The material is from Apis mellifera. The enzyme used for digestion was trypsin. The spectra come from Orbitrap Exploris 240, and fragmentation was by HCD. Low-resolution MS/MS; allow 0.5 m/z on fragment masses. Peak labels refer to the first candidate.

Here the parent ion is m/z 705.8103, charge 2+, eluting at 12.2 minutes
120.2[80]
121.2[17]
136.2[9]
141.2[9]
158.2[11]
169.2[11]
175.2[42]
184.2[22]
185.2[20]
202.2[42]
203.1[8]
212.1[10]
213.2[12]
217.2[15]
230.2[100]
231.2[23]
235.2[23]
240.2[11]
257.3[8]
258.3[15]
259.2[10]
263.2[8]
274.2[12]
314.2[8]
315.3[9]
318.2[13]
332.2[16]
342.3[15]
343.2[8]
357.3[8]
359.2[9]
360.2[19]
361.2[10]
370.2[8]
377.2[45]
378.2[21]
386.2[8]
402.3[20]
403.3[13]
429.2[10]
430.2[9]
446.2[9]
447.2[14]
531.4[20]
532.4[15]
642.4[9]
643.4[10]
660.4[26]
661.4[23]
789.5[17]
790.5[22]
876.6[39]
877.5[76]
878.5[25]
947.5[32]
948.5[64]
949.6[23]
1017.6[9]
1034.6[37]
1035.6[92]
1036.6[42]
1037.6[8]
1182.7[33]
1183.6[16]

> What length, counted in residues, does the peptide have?
12 residues in total.

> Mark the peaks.
ion	m/z
y1 +R	175.2
y2 +V	274.2
y3 +Q	402.3
y4 +E	531.4
y5 +E	660.4
y6 +E	789.5
y7 +S	876.6
y8 +A	947.5
y9 +S	1034.6
b2 +ND	230.2
b3 +F	377.2
y1-NH3	158.2
y2-NH3	257.3
y5-H2O	642.4
y5-NH3	643.4
y6-H2O++	386.2
y9-NH3	1017.6
b2-H2O	212.1
b2-NH3	213.2
b3-H2O	359.2
b3-NH3	360.2
b4-H2O	446.2
b4-NH3	447.2
a2	202.2
imm F	120.2

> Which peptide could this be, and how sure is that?
NDFSASEEEQVR
Probability: 0.99
Close rivals: none

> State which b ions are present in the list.
b2 and b3.

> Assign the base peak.
That peak, m/z 230.2, is b2: the first 2 residues (ND), charge 1+.